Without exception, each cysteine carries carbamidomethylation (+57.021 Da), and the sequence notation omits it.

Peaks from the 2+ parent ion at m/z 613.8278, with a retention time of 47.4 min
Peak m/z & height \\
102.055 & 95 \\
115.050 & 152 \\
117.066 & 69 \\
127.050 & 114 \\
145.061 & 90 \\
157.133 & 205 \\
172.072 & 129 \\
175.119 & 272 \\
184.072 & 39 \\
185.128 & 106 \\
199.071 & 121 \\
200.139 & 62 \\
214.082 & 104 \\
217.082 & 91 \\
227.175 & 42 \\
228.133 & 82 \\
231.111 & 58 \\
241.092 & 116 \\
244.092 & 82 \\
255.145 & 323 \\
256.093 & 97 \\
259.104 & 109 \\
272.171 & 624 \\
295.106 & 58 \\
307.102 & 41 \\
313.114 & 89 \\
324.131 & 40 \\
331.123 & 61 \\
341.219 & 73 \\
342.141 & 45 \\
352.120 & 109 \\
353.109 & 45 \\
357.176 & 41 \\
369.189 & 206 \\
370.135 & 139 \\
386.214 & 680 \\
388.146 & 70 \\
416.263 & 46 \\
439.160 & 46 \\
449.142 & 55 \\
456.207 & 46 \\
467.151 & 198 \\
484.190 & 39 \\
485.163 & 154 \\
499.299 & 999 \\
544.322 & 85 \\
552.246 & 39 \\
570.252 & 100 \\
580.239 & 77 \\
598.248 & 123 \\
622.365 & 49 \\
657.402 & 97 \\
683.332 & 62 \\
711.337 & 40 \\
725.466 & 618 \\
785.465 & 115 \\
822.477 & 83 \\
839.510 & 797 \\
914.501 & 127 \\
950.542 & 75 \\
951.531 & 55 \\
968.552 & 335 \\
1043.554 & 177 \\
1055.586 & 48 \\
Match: GGGSENLLINPR, near certain
PTMs: none
Molecular formula: C51H87N17O18
Monoisotopic mass: 1225.6415 Da
Precursor error: -0.4 ppm
Explained intensity: 77%
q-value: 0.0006
Termini: one end was not made by the enzyme
Stretches of unproven order: none
Peak assignments: 175.119 (y1), 272.171 (y2), 386.214 (y3), 499.299 (y4), 725.466 (y6), 839.510 (y7), 968.552 (y8), 1055.586 (y9), 115.050 (b2), 172.072 (b3), 259.104 (b4), 388.146 (b5), 255.145 (y2-NH3), 369.189 (y3-NH3), 822.477 (y7-NH3), 950.542 (y8-H2O), 951.531 (y8-NH3), 241.092 (b4-H2O), 370.135 (b5-H2O), 485.163 (b6-NH3), 598.248 (b7-NH3), 711.337 (b8-NH3), 231.111 (a4), 117.066 (internal GS-CO), 127.050 (internal GS-H2O), 145.061 (internal GS), 199.071 (internal SE-H2O), 200.139 (internal NL-CO), 217.082 (internal SE), 227.175 (internal LL), 228.133 (internal NL), 244.092 (internal EN), 313.114 (internal SEN-H2O), 331.123 (internal SEN), 341.219 (internal NLL), 357.176 (internal ENL), 102.055 (imm(E))

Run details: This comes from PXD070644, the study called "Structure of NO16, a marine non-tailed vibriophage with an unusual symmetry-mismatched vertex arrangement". The study's record names Vibrio anguillarum and Elsinorevirus NO16. Experimental condition: strain: NO16; material: purified virions; extract: S-Trap trypsin digestion; genome: MH730557. The protease used was trypsin. Instrument: Orbitrap Exploris 240; fragmentation: HCD.